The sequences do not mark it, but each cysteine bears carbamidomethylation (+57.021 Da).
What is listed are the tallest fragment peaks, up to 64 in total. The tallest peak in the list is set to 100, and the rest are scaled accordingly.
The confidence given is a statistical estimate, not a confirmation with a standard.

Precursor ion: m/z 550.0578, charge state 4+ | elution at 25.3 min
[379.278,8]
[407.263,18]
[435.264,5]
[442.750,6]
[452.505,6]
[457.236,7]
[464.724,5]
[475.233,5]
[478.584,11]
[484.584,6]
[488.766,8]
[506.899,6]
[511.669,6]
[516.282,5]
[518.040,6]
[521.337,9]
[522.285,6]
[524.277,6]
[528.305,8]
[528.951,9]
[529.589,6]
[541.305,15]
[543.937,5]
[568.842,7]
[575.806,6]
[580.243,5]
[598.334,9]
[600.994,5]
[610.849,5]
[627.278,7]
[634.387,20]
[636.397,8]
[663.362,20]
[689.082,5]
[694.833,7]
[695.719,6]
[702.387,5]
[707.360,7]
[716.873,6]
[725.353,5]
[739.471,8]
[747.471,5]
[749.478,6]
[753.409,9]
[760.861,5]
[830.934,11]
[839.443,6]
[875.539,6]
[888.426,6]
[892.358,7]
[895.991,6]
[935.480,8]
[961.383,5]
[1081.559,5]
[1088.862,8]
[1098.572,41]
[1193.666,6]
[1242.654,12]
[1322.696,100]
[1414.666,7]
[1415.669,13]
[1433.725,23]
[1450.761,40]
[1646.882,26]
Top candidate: LPPVLNLQELEEYRDKLK [0.90]
PTMs: none; Mass error: -6.1 ppm; Backbone bonds with an ion: 6 of 17; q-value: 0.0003; Taxon: Mus musculus; Observed mass: 2196.202 Da; Residues whose order the peaks leave open: L1-V4, L10-K18
Interpreted peaks: 407.263: b4, 634.387: b6, 716.873: y11-H2O++, 747.471: b7, 830.934: y13-NH3++, 839.443: y13++, 875.539: b8, 895.991: y14++, 1193.666: y9, 1322.696: y10, 1433.725: y11-NH3, 1450.761: y11

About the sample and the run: The sample was obtained from Mus musculus. Conditions of this sample: extract: BONCAT-labelled protein enrichment (DBCO beads). Protease used: trypsin. Which instrument? timsTOF Pro.